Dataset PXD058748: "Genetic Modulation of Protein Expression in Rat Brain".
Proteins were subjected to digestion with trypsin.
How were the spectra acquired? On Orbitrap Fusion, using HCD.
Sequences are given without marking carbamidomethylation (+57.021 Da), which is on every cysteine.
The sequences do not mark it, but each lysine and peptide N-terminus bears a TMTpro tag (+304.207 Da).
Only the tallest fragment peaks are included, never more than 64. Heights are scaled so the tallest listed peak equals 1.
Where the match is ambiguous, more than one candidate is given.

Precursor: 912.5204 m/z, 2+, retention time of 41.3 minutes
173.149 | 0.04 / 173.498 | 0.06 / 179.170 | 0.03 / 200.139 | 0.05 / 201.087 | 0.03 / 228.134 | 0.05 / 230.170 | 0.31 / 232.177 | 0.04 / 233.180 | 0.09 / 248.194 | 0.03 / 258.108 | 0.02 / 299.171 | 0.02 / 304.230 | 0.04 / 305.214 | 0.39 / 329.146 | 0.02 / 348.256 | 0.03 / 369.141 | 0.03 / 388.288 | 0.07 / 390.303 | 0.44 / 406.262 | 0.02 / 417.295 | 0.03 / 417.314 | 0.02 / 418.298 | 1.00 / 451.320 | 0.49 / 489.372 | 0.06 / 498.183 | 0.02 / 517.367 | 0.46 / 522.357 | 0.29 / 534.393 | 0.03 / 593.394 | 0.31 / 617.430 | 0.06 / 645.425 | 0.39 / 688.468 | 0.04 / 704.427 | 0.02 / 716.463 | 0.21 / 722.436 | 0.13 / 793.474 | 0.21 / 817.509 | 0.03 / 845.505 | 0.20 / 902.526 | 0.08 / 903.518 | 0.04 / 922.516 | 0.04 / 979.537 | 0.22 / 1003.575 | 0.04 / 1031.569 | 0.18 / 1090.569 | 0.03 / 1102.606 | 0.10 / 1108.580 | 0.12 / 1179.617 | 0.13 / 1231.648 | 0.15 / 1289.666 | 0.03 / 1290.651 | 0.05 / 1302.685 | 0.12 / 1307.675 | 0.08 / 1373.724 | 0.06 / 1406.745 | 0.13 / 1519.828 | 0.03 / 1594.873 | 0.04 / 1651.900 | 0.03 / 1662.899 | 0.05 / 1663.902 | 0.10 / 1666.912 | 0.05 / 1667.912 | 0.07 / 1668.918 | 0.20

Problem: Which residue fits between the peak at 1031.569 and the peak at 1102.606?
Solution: Delta = 71.037; match: alanine (A) (residue mass 71.037).

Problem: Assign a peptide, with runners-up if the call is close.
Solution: IVQAEGEAEAAK (confidence 0.99)

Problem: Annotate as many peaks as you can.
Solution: 451.320 y1; 522.357 y2; 593.394 y3; 722.436 y4; 793.474 y5; 922.516 y6; 979.537 y7; 1108.580 y8; 1179.617 y9; 1307.675 y10; 1406.745 y11; 418.298 b1; 517.367 b2; 645.425 b3; 716.463 b4; 845.505 b5; 902.526 b6; 1031.569 b7; 1102.606 b8; 1231.648 b9; 1302.685 b10; 1373.724 b11; 704.427 y4-H2O; 1090.569 y8-H2O; 1289.666 y10-H2O; 1290.651 y10-NH3; 390.303 a1; 489.372 a2; 617.430 a3; 688.468 a4; 817.509 a5; 1003.575 a7; 903.518 parent-H2O++; 200.139 VQ-CO internal; 201.087 AE internal; 228.134 VQ internal; 258.108 AEG internal; 299.171 VQA internal; 329.146 QAE internal; 305.214 whole tag

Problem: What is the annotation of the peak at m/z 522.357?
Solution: At m/z 522.357: y2, corresponding to the last 2 residues (AK), charge 1+.

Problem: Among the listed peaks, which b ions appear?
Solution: b1, b2, b3, b4, b5, b6, b7, b8, b9, b10 and b11.